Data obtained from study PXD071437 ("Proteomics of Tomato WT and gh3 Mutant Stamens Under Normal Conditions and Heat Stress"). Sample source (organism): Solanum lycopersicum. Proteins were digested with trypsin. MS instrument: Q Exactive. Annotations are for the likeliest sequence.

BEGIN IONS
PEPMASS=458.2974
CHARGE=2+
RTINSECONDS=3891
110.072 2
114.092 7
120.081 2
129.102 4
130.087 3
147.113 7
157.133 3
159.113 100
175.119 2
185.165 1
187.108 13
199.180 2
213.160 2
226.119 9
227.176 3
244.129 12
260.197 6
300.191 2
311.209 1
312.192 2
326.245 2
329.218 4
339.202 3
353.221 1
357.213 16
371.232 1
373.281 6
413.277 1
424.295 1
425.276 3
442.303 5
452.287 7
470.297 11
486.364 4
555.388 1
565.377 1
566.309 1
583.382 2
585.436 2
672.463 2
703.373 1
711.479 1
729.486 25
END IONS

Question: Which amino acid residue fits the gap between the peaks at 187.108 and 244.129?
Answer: The gap amounts to 57.021; the matching residue is glycine (G) at residue mass 57.021.

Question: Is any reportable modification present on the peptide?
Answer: No modification to report.

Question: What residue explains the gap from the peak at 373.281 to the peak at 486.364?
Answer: gap=113.083; residue=leucine or isoleucine (L/I); residue mass=113.084

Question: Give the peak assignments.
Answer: 129.10 (y1-H2O), 130.09 (y1-NH3), 147.11 (y1), 159.11 (a2), 185.17 (int(VL-CO)), 187.11 (b2), 199.18 (int(LL-CO)), 213.16 (int(VL)), 226.12 (b3-H2O), 227.18 (int(LL)), 244.13 (b3), 260.20 (y2), 300.19 (int(SVL)), 326.25 (int(VLL)), 357.21 (int(GSVL)), 373.28 (y3), 413.28 (int(SVLL)), 486.36 (y4), 585.44 (y5), 672.46 (y6), 711.48 (y7-H2O), 729.49 (y7)

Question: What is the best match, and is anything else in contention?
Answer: SVGSVLLIK
Reliability: 99%

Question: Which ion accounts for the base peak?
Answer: The annotation at m/z 159.113 is a2, which stands for the first 2 residues (SV), charge 1+, minus CO.

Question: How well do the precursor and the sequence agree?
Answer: The theoretical m/z is 458.2973, which gives an error of +0.2 ppm.